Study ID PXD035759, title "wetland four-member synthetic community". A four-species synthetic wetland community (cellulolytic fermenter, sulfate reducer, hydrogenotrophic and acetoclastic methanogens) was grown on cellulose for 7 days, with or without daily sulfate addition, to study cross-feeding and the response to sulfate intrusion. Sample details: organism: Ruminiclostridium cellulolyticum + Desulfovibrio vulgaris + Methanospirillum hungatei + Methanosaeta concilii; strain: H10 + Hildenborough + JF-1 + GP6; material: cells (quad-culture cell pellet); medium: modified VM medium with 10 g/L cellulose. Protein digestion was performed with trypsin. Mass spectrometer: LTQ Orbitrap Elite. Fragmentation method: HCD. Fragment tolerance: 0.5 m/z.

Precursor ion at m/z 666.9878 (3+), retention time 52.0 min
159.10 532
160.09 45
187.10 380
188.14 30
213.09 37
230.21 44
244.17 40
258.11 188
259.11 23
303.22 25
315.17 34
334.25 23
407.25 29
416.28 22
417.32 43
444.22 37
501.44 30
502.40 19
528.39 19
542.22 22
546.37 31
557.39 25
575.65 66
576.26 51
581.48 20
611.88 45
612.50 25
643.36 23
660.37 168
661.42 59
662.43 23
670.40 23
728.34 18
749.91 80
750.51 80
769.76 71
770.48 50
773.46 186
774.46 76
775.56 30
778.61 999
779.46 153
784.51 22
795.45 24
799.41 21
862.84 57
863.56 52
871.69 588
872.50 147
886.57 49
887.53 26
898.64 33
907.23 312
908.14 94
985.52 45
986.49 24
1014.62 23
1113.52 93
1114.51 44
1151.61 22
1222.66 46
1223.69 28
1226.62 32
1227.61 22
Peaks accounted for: [(159.10, "imm(W)"), (187.10, "b2"), (230.21, "a3"), (258.11, "b3"), (303.22, "y3"), (416.28, "a4"), (417.32, "y4"), (444.22, "b4"), (546.37, "y5"), (557.39, "b10++"), (576.26, "y10++"), (611.88, "y11++"), (643.36, "y6-NH3"), (660.37, "y6"), (661.42, "y6 M+1"), (670.40, "b12++"), (749.91, "y13++"), (773.46, "y7"), (774.46, "y7 M+1"), (778.61, "y14++"), (871.69, "y15++"), (886.57, "y8"), (887.53, "y8 M+1"), (907.23, "y16++"), (985.52, "b9"), (986.49, "b9 M+1"), (1014.62, "y9"), (1113.52, "b10"), (1114.51, "b10 M+1"), (1151.61, "y10"), (1222.66, "y11"), (1223.69, "y11 M+1"), (1226.62, "b11"), (1227.61, "b11 M+1")]
Potential peptides:
1. DAAWGYIADQILNENGVK plus a sodium ion in place of a proton (+21.982 Da), site not determined - 0.90
Protein match: Extracellular solute-binding protein family 1 (Ccel_2112, B8I424) | Location: 339-356 | Species: Ruminiclostridium cellulolyticum | Precursor neutral mass: 1997.942 Da